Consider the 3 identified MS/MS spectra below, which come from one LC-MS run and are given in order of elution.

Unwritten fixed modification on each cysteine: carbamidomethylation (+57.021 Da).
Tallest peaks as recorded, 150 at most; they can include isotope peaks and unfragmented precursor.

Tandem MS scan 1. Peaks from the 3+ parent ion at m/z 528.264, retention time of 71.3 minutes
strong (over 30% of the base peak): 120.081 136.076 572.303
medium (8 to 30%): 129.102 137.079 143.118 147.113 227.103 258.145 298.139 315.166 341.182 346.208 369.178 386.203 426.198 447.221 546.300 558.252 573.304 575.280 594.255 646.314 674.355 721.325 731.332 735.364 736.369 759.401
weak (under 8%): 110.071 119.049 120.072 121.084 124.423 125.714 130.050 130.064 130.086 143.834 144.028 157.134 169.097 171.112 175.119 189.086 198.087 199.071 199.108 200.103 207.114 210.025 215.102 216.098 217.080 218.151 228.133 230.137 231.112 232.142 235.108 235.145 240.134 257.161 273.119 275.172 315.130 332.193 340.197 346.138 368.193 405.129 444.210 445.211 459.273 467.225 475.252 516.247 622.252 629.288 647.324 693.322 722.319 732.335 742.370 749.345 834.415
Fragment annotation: 147.11 y1 | 275.17 y2 | 346.21 y3 | 475.25 y4 | 572.30 y5 | 735.36 y6 | 216.10 b2 | 273.12 b3 | 386.20 b4 | 749.35 b7 | 129.10 y1-H2O | 130.09 y1-NH3 | 257.16 y2-H2O | 258.15 y2-NH3 | 198.09 b2-H2O | 199.07 b2-NH3 | 369.18 b4-NH3 | 516.25 b5-NH3 | 731.33 b7-H2O | 143.12 internal-GI-CO | 171.11 internal-GI | 189.09 internal-SE-CO | 199.11 internal-PE-CO | 200.10 internal-AQ | 207.11 internal-FS-CO | 217.08 internal-SE | 227.10 internal-PE | 235.11 internal-FS | 298.14 internal-PEA | 426.20 internal-PEAQ | 120.08 imm. F | 136.08 imm. Y | 121.08 imm. F M+1 | 137.08 imm. Y M+1 | 573.30 y5 M+1 | 732.34 b7-H2O M+1 | 736.37 y6 M+1
First choice: QSGIFSEVYPEAQK (confidence 0.99)
Calculated mass: 1581.7675 Da

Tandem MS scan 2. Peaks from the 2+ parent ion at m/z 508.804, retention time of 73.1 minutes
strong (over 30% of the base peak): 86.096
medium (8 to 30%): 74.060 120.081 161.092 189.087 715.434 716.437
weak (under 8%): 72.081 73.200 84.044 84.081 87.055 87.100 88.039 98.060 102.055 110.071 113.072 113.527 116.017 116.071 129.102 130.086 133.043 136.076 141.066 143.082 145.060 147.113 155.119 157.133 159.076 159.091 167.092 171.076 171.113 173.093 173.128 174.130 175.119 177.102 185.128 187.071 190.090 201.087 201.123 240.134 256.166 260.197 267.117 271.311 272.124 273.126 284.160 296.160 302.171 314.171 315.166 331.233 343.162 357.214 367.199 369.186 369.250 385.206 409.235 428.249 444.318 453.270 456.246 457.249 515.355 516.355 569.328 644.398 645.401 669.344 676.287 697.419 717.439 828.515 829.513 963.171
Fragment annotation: 147.11 y1 | 260.20 y2 | 331.23 y3 | 444.32 y4 | 515.36 y5 | 644.40 y6 | 715.43 y7 | 828.52 y8 | 189.09 b2 | 302.17 b3 | 129.10 y1-H2O | 130.09 y1-NH3 | 697.42 y7-H2O | 171.08 b2-H2O | 284.16 b3-H2O | 74.06 a1 | 161.09 a2 | 157.13 internal-IA-CO | 173.09 internal-AE-CO | 173.13 internal-SI-CO | 185.13 internal-IA | 201.09 internal-AE | 201.12 internal-SI | 256.17 internal-ALA | 272.12 internal-AEA | 296.16 internal-IAE-H2O | 314.17 internal-IAE | 369.25 internal-ALAL | 385.21 internal-IAEA | 84.04 imm. E-H2O | 84.08 imm. K-NH3 | 86.10 imm. L/I | 102.06 imm. E | 87.10 imm. L/I M+1 | 174.13 internal-SI-CO M+1 | 190.09 b2 M+1 | 273.13 internal-AEA M+1 | 516.36 y5 M+1 | 645.40 y6 M+1 | 716.44 y7 M+1 | 717.44 y7 M+2 | 829.51 y8 M+1
First choice: TSIAEALALK (confidence 0.99)
Calculated mass: 1015.5914 Da

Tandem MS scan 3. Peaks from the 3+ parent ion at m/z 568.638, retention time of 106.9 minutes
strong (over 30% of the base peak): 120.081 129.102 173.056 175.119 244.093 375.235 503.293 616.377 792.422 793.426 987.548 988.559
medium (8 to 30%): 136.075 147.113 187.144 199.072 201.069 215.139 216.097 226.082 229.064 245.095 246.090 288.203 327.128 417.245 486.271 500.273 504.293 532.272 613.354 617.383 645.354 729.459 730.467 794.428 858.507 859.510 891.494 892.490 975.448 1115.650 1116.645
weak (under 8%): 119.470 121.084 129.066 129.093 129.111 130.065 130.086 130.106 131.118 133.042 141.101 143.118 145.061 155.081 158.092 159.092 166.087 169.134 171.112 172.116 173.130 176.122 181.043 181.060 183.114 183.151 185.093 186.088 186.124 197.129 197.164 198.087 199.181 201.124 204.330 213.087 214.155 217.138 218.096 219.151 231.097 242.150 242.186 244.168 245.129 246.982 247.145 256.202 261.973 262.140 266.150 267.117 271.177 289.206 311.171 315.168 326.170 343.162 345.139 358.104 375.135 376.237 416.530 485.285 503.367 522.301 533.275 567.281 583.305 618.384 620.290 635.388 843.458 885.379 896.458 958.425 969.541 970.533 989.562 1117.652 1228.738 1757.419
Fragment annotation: 175.12 y1 | 288.20 y2 | 375.24 y3 | 503.29 y4 | 616.38 y5 | 729.46 y6 | 858.51 y7 | 987.55 y8 | 1115.65 y9 | 1228.74 y10 | 246.09 b2 | 375.14 b3 | 975.45 b8 | 158.09 y1-NH3 | 271.18 y2-NH3 | 485.29 y4-H2O | 486.27 y4-NH3 | 969.54 y8-H2O | 229.06 b2-NH3 | 358.10 b3-NH3 | 958.43 b8-NH3 | 218.10 a2 | 173.13 internal-SI-CO | 183.11 internal-SI-H2O | 187.14 internal-TL-CO | 197.13 internal-TL-H2O | 198.09 internal-QS-H2O | 201.12 internal-SI | 213.09 internal-ET-H2O | 214.16 internal-LQ-CO | 215.14 internal-TL | 216.10 internal-QS | 226.08 internal-NE-H2O | 231.10 internal-ET | 242.15 internal-LQ | 242.19 internal-LK | 244.09 internal-NE | 327.13 internal-NET-H2O | 345.14 internal-NET | 500.27 internal-LKEE | 129.11 imm. R | 176.12 y1 M+1 | 245.10 internal-NE M+1 | 289.21 y2 M+1 | 376.24 y3 M+1 | 504.29 y4 M+1 | 617.38 y5 M+1 | 618.38 y5 M+2 | 730.47 y6 M+1 | 859.51 y7 M+1 | 970.53 y8-H2O M+1 | 988.56 y8 M+1 | 989.56 y8 M+2 | 1116.65 y9 M+1 | 1117.65 y9 M+2
First choice: MNETLKEELLQSIR (confidence 0.99)
Calculated mass: 1702.8924 Da

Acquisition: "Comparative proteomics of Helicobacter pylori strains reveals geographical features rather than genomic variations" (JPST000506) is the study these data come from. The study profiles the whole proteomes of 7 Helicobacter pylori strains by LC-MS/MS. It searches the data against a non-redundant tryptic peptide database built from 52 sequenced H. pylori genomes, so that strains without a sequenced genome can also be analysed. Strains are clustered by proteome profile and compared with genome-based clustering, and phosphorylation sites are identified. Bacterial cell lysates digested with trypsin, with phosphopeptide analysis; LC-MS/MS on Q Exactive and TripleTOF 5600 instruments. Sample conditions: organism: Helicobacter pylori. The proteins were cleaved with trypsin.